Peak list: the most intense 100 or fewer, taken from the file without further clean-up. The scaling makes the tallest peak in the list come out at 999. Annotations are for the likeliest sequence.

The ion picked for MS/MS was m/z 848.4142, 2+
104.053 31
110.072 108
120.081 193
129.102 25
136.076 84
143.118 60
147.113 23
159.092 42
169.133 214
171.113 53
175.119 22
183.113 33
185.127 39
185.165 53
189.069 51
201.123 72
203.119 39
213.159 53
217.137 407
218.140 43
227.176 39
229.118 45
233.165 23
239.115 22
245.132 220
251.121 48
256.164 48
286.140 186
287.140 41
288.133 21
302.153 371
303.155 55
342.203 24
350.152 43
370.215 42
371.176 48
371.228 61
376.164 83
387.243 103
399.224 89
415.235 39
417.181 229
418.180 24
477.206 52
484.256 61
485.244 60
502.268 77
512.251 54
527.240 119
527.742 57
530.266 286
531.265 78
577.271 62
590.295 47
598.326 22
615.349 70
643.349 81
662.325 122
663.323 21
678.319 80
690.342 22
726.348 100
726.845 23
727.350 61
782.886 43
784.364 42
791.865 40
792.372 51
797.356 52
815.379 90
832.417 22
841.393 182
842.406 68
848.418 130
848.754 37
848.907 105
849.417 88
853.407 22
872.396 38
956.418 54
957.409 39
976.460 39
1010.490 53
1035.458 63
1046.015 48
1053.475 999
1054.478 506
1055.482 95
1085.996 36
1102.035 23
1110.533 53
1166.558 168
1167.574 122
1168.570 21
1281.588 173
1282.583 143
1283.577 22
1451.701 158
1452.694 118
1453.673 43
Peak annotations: 376.16 = y3 | 477.21 = y4 | 590.30 = y5 | 784.36 = y7 | 841.39 = y8 | 956.42 = y9 | 1053.48 = y10 | 527.24 = y10++ | 1166.56 = y11 | 1281.59 = y12 | 1451.70 = y14 | 726.35 = y14++ | 791.87 = y15++ | 245.13 = b2 | 302.15 = b3 | 415.24 = b4 | 530.27 = b5 | 643.35 = b6 | 1035.46 = y10-H2O | 512.25 = b5-H2O | 217.14 = a2 | 387.24 = a4 | 502.27 = a5 | 615.35 = a6 | 143.12 = int GL-CO | 171.11 = int GL | 189.07 = int MG | 201.12 = int LD-CO | 229.12 = int LD | 239.12 = int TH | 286.14 = int GLD | 342.20 = int LDL | 399.22 = int GLDL | 417.18 = int MGLD | 577.27 = int PDGGHL | 104.05 = imm M | 110.07 = imm H | 136.08 = imm Y | 218.14 = a2 isotope | 303.16 = b3 isotope | 418.18 = int MGLD isotope | 527.74 = y10++ isotope | 531.27 = b5 isotope | 726.85 = y14++ isotope | 792.37 = y15++ isotope | 1054.48 = y10 isotope | 1055.48 = y10 2nd isotope | 1282.58 = y12 isotope | 1283.58 = y12 2nd isotope | 1452.69 = y14 isotope
Potential peptides:
* IMGLDLPDGGHLTHGY | secure, 99%
Modifications: none | Elemental formula: C75H114N20O23S | Calculated monoisotopic mass: 1694.8086 Da | Protein: Serine hydroxymethyltransferase, mitochondrial (SHMT2, P34897) | Position in protein: 161-176

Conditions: The sample originates from Homo sapiens. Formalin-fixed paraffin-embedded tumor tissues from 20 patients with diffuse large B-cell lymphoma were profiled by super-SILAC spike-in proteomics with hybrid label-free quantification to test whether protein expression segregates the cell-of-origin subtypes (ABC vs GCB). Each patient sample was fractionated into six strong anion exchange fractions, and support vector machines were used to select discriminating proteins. Recorded for this sample: material: formalin-fixed paraffin-embedded tumor tissue; clinical group: diffuse large B-cell lymphoma; mixed: patient tumor and super-SILAC cell line standard; extract: tryptic peptides, strong anion exchange fractionation. Note that fragmentation was by HCD.